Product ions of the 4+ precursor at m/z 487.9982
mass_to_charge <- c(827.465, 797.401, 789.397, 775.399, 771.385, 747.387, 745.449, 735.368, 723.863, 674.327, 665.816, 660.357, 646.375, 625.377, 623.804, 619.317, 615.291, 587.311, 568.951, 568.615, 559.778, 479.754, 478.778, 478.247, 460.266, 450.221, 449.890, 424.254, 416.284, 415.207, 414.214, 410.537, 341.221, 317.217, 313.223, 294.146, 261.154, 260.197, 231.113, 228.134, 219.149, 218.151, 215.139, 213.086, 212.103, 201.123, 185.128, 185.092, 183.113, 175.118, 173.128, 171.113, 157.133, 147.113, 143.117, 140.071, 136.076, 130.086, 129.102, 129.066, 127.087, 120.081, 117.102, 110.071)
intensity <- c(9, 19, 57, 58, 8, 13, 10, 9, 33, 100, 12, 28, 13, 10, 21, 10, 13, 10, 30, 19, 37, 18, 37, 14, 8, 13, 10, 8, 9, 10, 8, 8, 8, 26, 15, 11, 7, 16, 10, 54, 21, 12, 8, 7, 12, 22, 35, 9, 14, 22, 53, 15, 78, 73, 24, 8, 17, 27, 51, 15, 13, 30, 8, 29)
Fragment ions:
175.118 y1+
414.214 y7++
478.247 y8++
559.778 y9++
623.804 y10++
674.327 y11++
449.890 y11+++
723.863 y12++
797.401 y13++
129.066 b2+
228.134 b3+
615.291 y10-NH3++
665.816 y11-NH3++
110.071 imm(H)
120.081 imm(F)
136.076 imm(Y)
450.221 y11+++ isotope
Rank 1: GAVQFVTQYQHSSGQRR (99%)
PTMs: none; Formula: C83H129N29O26; Cleavages seen: 10 of 16; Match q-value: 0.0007; From protein: Protein transport protein Sec23A (Sec23a, Q01405); Protein positions: 477-493; Taxon: Mus musculus; Neutral mass: 1947.964 Da

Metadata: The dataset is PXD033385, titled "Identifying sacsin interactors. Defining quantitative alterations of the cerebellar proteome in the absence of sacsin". Organisms in this study: Homo sapiens and Mus musculus. Sample conditions: strain: C57BL/6; material: cerebellum; genotype: wild type; extract: whole tissue lysate (8 M urea); method: Orbitrap Exploris 480. Proteins were proteolysed with trypsin. The peptide ions were fragmented by HCD.